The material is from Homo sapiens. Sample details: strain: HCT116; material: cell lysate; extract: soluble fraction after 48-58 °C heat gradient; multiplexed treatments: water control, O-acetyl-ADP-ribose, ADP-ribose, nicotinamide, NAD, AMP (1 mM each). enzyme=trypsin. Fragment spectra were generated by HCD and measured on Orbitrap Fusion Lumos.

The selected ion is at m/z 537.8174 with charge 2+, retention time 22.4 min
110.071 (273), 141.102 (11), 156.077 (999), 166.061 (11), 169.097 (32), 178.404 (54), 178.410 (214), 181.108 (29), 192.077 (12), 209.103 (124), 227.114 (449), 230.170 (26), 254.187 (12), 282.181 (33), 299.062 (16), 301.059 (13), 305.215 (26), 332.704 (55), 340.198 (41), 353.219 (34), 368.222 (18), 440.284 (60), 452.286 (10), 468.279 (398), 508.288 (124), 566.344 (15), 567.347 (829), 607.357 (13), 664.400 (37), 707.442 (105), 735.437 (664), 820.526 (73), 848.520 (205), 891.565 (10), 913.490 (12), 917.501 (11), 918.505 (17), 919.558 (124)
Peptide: (+304.21)-YVPAIAH
Probability: 99%
PTMs: a TMTpro tag on the N-terminus; Elemental formula: C45[13C]7H80N10[15N]2O12; Calculated monoisotopic mass: 1073.6194 Da; Error: +0.8 ppm; Matched intensity: 90%; Backbone bonds with an ion: 6 of 6; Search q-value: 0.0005; Protein: Probable serine carboxypeptidase CPVL (CPVL, Q9H3G5); Location: 209-215; Taxon: Homo sapiens
Annotation: imm. H 110.071, internal PA-CO 141.102, y1+ 156.077, internal PA 169.097, y2-H2O+ 209.103, y2+ 227.114, internal PAI 282.181, tag ion 305.215, y3+ 340.198, internal PAIA 353.219, a1+ 440.284, b1+ 468.279, y5+ 508.288, b2+ 567.347, y6+ 607.357, b3+ 664.400, a4+ 707.442, b4+ 735.437, a5+ 820.526, b5+ 848.520, a6+ 891.565, b6+ 919.558